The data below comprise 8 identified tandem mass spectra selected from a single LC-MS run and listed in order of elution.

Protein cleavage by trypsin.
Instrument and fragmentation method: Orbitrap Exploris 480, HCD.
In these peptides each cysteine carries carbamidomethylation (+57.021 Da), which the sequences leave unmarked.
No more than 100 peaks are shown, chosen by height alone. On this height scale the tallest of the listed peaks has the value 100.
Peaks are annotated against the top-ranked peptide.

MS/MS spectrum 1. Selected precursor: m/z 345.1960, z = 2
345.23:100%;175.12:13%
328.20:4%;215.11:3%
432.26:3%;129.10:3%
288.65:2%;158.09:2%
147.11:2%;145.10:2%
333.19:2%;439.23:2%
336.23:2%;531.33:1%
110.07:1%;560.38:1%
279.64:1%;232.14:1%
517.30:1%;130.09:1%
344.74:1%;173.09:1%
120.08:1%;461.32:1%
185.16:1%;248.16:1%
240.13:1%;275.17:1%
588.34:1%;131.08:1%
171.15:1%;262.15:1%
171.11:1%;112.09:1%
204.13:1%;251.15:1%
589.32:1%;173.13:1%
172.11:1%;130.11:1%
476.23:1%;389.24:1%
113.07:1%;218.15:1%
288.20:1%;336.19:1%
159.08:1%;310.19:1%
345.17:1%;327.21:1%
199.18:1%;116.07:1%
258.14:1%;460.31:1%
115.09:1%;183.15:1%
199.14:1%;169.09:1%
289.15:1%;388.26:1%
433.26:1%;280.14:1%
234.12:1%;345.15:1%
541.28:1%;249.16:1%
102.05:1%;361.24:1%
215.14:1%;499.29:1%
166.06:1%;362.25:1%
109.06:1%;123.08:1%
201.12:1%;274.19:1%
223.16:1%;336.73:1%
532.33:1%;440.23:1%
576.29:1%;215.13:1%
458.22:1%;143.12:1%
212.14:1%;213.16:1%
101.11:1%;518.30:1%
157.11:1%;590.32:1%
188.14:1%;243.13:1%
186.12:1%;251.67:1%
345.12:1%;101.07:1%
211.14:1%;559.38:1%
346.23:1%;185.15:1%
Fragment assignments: 101.11 imm K | 102.05 imm E | 129.10 y1-H2O | 130.09 y1-NH3 | 130.11 y1-H2O isotope | 145.10 a2 | 147.11 y1 | 173.09 b2 | 186.12 y2-H2O | 204.13 y2 | 258.14 y3-NH3 | 275.17 y3 | 336.19 prec-H2O++ | 388.26 y4 | 499.29 y5-H2O | 517.30 y5 | 518.30 y5 isotope | 588.34 y6
Match: TAELAGK
Chance of being right: 90%
Matched intensity: 8% | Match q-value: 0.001

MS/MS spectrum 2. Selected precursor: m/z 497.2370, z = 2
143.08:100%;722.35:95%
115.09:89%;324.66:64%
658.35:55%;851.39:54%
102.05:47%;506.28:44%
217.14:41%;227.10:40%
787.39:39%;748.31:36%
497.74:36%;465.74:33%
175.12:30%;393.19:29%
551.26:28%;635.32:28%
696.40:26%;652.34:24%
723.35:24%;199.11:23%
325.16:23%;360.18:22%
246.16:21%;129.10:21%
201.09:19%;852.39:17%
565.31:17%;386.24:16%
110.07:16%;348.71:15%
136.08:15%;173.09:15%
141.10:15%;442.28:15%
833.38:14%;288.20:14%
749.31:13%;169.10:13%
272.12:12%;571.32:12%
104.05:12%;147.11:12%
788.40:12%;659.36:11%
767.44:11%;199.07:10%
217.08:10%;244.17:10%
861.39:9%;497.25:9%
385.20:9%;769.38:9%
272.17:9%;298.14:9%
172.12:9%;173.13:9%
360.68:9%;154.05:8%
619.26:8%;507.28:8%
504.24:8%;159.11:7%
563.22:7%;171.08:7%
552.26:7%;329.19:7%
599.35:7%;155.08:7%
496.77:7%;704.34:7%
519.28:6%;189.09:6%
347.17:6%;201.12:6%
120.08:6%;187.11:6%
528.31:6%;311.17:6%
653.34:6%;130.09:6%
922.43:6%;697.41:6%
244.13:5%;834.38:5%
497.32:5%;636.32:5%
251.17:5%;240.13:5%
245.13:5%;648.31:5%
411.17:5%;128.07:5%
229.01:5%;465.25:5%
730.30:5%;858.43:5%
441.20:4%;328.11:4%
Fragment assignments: 102.05 imm E | 104.05 imm M | 115.09 a2 | 143.08 b2 | 175.12 y1 | 244.13 a3 | 246.16 y2 | 272.12 b3 | 329.19 y3-CH4SO | 393.19 y3 | 442.28 y4-CH4SO | 506.28 y4 | 507.28 y4 isotope | 571.32 y5-CH4SO | 635.32 y5 | 636.32 y5 isotope | 658.35 y6-CH4SO | 659.36 y6-CH4SO isotope | 704.34 y6-H2O | 722.35 y6 | 723.35 y6 isotope | 730.30 b7-H2O | 787.39 y7-CH4SO | 788.40 y7-CH4SO isotope | 833.38 y7-H2O | 834.38 y7-H2O isotope | 851.39 y7 | 852.39 y7 isotope | 858.43 y8-CH4SO | 922.43 y8
Match: AAESELM[+15.9949]AR
Chance of being right: 99%
Matched intensity: 47% | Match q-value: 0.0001

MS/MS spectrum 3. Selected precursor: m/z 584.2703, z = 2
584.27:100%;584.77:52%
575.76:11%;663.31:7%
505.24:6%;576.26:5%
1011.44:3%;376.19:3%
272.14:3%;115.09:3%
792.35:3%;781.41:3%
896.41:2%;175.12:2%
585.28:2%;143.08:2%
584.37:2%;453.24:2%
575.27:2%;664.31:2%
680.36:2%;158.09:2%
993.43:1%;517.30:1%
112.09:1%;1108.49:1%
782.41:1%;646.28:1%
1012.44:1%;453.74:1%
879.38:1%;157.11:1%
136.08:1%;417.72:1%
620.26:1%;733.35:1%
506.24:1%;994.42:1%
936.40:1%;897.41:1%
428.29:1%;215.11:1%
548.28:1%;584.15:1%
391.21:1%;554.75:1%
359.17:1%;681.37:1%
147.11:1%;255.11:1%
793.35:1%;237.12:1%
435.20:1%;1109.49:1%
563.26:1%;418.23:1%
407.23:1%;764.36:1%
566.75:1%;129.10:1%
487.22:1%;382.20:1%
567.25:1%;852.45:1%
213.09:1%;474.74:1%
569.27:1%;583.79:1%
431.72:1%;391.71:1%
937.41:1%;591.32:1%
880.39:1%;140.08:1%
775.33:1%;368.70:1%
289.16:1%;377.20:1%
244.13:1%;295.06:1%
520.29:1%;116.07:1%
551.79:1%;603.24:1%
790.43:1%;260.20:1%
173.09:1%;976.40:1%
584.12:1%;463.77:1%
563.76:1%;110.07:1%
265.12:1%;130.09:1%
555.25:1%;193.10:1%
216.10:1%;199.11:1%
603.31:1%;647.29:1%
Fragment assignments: 112.09 imm R-NH3 | 136.08 imm Y | 157.11 y1-H2O | 158.09 y1-NH3 | 175.12 y1 | 215.11 y2-NH3 | 255.11 b2-NH3 | 272.14 b2 | 289.16 y3 | 359.17 y4-NH3 | 376.19 y4 | 377.20 y4 isotope | 435.20 b3 | 487.22 y5-H2O | 505.24 y5 | 506.24 y5 isotope | 520.29 a4 | 548.28 b4 | 575.27 prec-H2O++ | 575.76 prec-NH3++ | 576.26 prec-NH3++ isotope | 584.27 prec++ | 584.77 prec++ isotope | 585.28 prec++ 2nd isotope | 603.24 y6-NH3 | 620.26 y6 | 646.28 b5-NH3 | 647.29 b5-NH3 isotope | 663.31 b5 | 664.31 b5 isotope | 733.35 y7 | 764.36 a6 | 775.33 b6-NH3 | 792.35 b6 | 793.35 b6 isotope | 879.38 b7 | 880.39 b7 isotope | 896.41 y8 | 897.41 y8 isotope | 936.40 b8 | 937.41 b8 isotope | 976.40 b9-NH3 | 993.43 b9 | 1011.44 y9 | 1012.44 y9 isotope
Match: RDYLDESGGR
Chance of being right: 99%
Matched intensity: 86% | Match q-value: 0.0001

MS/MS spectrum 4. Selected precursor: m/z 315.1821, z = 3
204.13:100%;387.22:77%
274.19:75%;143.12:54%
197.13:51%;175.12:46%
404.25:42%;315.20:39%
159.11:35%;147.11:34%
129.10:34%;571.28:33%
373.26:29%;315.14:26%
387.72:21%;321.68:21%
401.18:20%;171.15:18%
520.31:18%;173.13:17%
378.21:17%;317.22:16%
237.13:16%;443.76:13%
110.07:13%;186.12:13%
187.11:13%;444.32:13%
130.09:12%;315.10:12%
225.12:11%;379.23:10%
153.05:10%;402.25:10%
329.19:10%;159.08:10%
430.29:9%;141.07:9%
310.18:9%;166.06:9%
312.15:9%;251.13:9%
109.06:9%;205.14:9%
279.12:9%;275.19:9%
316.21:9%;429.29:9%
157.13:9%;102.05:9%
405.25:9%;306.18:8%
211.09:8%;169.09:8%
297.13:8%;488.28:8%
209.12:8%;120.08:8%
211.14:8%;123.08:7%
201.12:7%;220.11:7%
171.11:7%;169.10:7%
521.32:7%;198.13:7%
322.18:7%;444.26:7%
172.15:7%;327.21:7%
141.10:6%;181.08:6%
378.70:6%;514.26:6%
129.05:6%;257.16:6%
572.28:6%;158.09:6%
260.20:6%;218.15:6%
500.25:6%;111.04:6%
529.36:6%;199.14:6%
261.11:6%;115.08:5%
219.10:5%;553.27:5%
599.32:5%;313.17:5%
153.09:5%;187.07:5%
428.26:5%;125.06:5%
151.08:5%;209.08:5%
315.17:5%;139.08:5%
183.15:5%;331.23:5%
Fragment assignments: 102.05 imm E | 143.12 a2 | 158.09 y1-NH3 | 171.11 b2 | 175.12 y1 | 257.16 y2-NH3 | 274.19 y2 | 275.19 y2 isotope | 327.21 b3 | 373.26 y3 | 378.21 y6-H2O++ | 378.70 y6-NH3++ | 387.22 y6++ | 387.72 y6++ isotope | 401.18 RED internal | 443.76 y7++ | 444.26 y7++ isotope | 488.28 y4 | 500.25 REDV internal | 514.26 LRED internal | 553.27 b5-H2O | 571.28 b5 | 572.28 b5 isotope | 599.32 y5-H2O
Match: GLREDVVR
Chance of being right: 99%
Matched intensity: 33% | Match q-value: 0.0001

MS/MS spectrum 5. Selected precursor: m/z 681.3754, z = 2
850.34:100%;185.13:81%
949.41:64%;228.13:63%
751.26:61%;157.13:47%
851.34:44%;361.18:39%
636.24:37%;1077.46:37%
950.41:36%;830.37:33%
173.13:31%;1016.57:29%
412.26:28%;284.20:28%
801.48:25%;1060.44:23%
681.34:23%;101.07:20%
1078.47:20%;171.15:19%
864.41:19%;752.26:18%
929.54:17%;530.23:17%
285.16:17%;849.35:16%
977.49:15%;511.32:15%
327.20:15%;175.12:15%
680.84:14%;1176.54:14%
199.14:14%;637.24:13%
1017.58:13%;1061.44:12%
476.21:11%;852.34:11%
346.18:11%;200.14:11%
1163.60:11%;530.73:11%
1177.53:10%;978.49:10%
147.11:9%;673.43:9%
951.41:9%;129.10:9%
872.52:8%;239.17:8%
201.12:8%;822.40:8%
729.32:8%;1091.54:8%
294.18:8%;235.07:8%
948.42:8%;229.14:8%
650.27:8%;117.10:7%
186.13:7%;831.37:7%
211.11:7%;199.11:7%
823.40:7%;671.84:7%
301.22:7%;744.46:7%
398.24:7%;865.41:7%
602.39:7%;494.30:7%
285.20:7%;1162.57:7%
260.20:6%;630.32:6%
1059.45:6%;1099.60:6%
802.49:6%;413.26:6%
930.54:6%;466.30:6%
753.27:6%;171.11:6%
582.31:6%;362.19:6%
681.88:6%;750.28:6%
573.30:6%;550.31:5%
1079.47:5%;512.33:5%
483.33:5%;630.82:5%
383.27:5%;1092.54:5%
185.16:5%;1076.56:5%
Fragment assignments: 129.10 y1-H2O | 147.11 y1 | 171.15 a2 | 199.14 b2 | 260.20 y2 | 346.18 b3 | 550.31 y13-CH4SO++ | 573.30 y13-H2O++ | 582.31 y13++ | 602.39 y6 | 673.43 y7 | 744.46 y8 | 801.48 y9 | 802.49 y9 isotope | 872.52 y10 | 929.54 y11 | 930.54 y11 isotope | 1016.57 y12 | 1017.58 y12 isotope | 1099.60 y13-CH4SO | 1163.60 y13
Match: VVM[+15.9949]SGAGAAGTAILK
Chance of being right: 90%
Matched intensity: 15% | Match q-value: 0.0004

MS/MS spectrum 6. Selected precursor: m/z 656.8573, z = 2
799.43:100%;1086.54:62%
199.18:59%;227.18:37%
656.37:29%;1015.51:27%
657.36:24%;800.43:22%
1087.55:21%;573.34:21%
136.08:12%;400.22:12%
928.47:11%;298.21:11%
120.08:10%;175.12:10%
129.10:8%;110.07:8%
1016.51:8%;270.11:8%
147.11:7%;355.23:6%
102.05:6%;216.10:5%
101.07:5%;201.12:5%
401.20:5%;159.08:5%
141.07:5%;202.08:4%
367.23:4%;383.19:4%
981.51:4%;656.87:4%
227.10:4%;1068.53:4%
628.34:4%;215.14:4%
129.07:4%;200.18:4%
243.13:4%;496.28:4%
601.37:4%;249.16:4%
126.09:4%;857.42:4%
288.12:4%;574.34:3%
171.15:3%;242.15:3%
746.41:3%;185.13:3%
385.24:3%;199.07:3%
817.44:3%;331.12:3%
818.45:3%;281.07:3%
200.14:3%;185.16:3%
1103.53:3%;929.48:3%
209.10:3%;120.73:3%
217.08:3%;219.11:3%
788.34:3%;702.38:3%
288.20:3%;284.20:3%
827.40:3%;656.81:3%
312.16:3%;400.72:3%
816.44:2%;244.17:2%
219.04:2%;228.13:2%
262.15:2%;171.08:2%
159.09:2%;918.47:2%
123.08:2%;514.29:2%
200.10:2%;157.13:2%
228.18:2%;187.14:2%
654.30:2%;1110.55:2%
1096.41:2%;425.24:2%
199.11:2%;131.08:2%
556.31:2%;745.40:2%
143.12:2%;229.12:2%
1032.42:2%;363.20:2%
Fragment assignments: 102.05 imm E | 131.08 AS-CO internal | 141.07 AS-H2O internal | 157.13 IA-CO internal | 159.08 AS internal | 175.12 y1 | 185.13 IA internal | 187.14 LT-CO internal | 199.07 SE-H2O internal | 199.11 EP-CO internal | 199.18 a2 | 200.18 a2 isotope | 215.14 LT internal | 217.08 SE internal | 227.10 EP internal | 227.18 b2 | 228.18 b2 isotope | 262.15 y2 | 270.11 ASE-H2O internal | 288.12 ASE internal | 298.21 b3 | 363.20 y3 | 367.23 b4-H2O | 385.24 b4 | 400.22 y7++ | 400.72 y7++ isotope | 401.20 IASE internal | 496.28 b5-H2O | 514.29 b5 | 556.31 y5-NH3 | 573.34 y5 | 574.34 y5 isotope | 702.38 y6 | 799.43 y7 | 800.43 y7 isotope | 928.47 y8 | 929.48 y8 isotope | 1015.51 y9 | 1016.51 y9 isotope | 1068.53 y10-H2O | 1086.54 y10 | 1087.55 y10 isotope
Match: LIASEPEPLTSR
Chance of being right: 99%
Matched intensity: 66% | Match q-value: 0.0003

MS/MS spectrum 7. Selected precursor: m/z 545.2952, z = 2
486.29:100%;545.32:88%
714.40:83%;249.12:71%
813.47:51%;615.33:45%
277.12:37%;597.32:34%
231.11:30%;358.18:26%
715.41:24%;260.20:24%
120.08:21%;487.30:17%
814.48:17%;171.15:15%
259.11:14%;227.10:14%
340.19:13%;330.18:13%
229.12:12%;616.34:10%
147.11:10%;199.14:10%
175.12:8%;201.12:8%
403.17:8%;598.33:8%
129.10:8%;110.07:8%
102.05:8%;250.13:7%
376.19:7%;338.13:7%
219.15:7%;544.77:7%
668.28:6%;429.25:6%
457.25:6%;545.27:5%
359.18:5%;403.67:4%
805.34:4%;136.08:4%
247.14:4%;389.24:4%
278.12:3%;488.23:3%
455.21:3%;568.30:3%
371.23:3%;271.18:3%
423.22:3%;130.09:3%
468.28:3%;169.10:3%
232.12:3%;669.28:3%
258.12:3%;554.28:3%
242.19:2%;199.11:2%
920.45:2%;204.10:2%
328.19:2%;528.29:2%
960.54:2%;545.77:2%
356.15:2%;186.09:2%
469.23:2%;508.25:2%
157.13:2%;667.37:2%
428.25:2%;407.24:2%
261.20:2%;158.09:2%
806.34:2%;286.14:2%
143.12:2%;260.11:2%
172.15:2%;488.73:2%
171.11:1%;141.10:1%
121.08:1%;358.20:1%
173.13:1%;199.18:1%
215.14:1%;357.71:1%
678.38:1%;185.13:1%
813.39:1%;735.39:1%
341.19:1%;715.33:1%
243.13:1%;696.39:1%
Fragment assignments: 102.05 a1 | 120.08 imm F | 121.08 imm F isotope | 129.10 y1-H2O | 130.09 y1-NH3 | 147.11 y1 | 171.15 VV-CO internal | 172.15 VV-CO internal isotope | 199.11 EP-CO internal | 199.14 VV internal | 201.12 VE-CO internal | 215.14 EL-CO internal | 219.15 FV-CO internal | 227.10 EP internal | 229.12 VE internal | 242.19 y2-H2O | 243.13 EL internal | 247.14 FV internal | 249.12 a2 | 250.13 a2 isotope | 259.11 b2-H2O | 260.11 b2-H2O isotope | 260.20 y2 | 261.20 y2 isotope | 277.12 b2 | 278.12 b2 isotope | 328.19 VVE internal | 338.13 EPE-H2O internal | 340.19 PEL internal | 341.19 PEL internal isotope | 356.15 EPE internal | 357.71 y6++ | 358.18 b3-H2O | 359.18 b3-H2O isotope | 371.23 y3-H2O | 376.19 b3 | 389.24 y3 | 407.24 y7++ | 455.21 VEPE internal | 457.25 b4-H2O | 468.28 y4-H2O | 469.23 EPEL internal | 486.29 y4 | 487.30 y4 isotope | 597.32 y5-H2O | 598.33 y5-H2O isotope | 615.33 y5 | 616.34 y5 isotope | 696.39 y6-H2O | 714.40 y6 | 715.41 y6 isotope | 813.47 y7 | 814.48 y7 isotope | 960.54 y8
Match: EFVVEPELK
Chance of being right: 99%
Matched intensity: 75% | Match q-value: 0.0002

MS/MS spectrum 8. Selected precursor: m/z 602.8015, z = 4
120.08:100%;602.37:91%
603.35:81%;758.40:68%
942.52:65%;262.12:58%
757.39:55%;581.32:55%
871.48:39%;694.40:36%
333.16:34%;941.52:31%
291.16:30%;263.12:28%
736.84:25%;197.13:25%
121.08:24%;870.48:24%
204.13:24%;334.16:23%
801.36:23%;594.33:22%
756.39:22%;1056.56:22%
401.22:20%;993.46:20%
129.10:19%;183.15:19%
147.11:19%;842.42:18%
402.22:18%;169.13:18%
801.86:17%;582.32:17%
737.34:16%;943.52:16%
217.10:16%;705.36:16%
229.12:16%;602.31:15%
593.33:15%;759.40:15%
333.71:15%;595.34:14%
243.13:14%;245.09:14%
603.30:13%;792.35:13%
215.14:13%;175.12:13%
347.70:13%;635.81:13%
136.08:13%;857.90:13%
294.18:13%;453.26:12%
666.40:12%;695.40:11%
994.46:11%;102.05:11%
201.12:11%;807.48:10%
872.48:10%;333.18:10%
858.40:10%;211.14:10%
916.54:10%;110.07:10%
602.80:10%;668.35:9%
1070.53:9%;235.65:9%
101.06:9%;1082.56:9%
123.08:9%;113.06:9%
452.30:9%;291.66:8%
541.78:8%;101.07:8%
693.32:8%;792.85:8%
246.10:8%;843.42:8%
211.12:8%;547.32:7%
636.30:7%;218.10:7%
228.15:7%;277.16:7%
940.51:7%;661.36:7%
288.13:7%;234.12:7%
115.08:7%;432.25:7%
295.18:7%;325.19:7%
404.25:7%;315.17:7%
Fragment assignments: 101.07 imm Q | 102.05 imm E | 110.07 imm H | 129.10 y1-H2O | 147.11 y1 | 204.13 y2 | 211.12 b2-NH3 | 228.15 b2 | 291.16 b5++ | 291.66 b5++ isotope | 315.17 y3-H2O | 333.18 y3 | 347.70 b6++ | 404.25 b7++ | 432.25 y4 | 453.26 b4 | 581.32 b5 | 582.32 b5 isotope | 602.80 prec++++ | 635.81 y11++ | 636.30 y11++ isotope | 666.40 a6 | 693.32 y12++ | 694.40 b6 | 695.40 b6 isotope | 705.36 y6 | 736.84 y13++ | 737.34 y13++ isotope | 792.35 y14-H2O++ | 792.85 y14-H2O++ isotope | 801.36 y14++ | 801.86 y14++ isotope | 807.48 b7 | 842.42 y7 | 843.42 y7 isotope | 857.90 y15++ | 858.40 y15++ isotope | 1070.53 y9
Match: ARPQQILESDAEDIHSWVEGK
Chance of being right: 99%
Matched intensity: 30% | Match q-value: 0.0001
Probable co-eluting peptide: FNALYGEIFK, 2+, precursor 601.32. Ions: 262.12 b2 | 294.18 y2 | 333.16 b3 | 593.33 y5 | 756.39 y6 | 940.51 y8